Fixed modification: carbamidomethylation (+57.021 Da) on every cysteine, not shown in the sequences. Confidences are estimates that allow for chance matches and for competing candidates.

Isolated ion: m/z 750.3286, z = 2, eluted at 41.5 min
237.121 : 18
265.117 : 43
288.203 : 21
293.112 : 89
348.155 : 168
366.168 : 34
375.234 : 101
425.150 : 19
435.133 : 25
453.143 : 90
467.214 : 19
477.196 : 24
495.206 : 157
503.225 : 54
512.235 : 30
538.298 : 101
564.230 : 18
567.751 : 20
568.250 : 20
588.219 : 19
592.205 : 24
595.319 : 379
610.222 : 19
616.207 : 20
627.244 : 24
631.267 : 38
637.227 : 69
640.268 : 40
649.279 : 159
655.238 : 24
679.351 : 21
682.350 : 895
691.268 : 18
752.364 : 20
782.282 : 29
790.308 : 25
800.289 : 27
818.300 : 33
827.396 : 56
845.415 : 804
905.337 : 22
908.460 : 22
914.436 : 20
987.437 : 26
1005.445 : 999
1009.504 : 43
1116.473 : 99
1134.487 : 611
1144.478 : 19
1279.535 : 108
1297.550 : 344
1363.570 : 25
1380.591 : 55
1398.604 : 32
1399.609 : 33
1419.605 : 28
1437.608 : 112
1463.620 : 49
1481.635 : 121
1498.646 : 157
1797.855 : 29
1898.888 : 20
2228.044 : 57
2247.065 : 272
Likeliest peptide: TTYECYSGYSLR
Certainty: 0.99
Modifications: only the fixed ones | Molecular formula: C65H94N16O23S | Cleavages seen: 10 of 11 | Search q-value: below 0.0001
Labelled peaks:
237.121 : 18 int(TY-CO)
265.117 : 43 int(TY)
288.203 : 21 y2
293.112 : 89 int(YE)
348.155 : 168 b3-H2O
366.168 : 34 b3
375.234 : 101 y3
425.150 : 19 unknown
435.133 : 25 int(YEC-H2O)
453.143 : 90 int(YEC)
467.214 : 19 a4
477.196 : 24 b4-H2O
495.206 : 157 b4
503.225 : 54 y8(2+)
512.235 : 30 unknown
538.298 : 101 y4
564.230 : 18 unknown
567.751 : 20 y9(2+)
568.250 : 20 y9(2+) 13C
588.219 : 19 unknown
592.205 : 24 unknown
595.319 : 379 y5
610.222 : 19 unknown
616.207 : 20 int(YECY)
627.244 : 24 a5
631.267 : 38 unknown
637.227 : 69 b5-H2O
640.268 : 40 y10-H2O(2+)
649.279 : 159 y10(2+)
655.238 : 24 b5
679.351 : 21 unknown
682.350 : 895 y6
691.268 : 18 unknown
752.364 : 20 unknown
782.282 : 29 unknown
790.308 : 25 a6
800.289 : 27 b6-H2O
818.300 : 33 b6
827.396 : 56 y7-H2O
845.415 : 804 y7
905.337 : 22 b7
908.460 : 22 unknown
914.436 : 20 unknown
987.437 : 26 y8-H2O
1005.445 : 999 y8
1009.504 : 43 unknown
1116.473 : 99 y9-H2O
1134.487 : 611 y9
1144.478 : 19 unknown
1279.535 : 108 y10-H2O
1297.550 : 344 y10
1363.570 : 25 unknown
1380.591 : 55 y11-H2O
1398.604 : 32 y11
1399.609 : 33 y11 13C
1419.605 : 28 unknown
1437.608 : 112 unknown
1463.620 : 49 unknown
1481.635 : 121 unknown
1498.646 : 157 unknown
1797.855 : 29 unknown
1898.888 : 20 unknown
2228.044 : 57 unknown
2247.065 : 272 unknown

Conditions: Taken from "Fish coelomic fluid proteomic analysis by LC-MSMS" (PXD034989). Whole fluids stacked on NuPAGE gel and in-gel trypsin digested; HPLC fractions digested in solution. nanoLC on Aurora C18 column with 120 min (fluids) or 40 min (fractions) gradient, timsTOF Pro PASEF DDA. The proteins had been digested by trypsin. Note that the instrument was timsTOF Pro.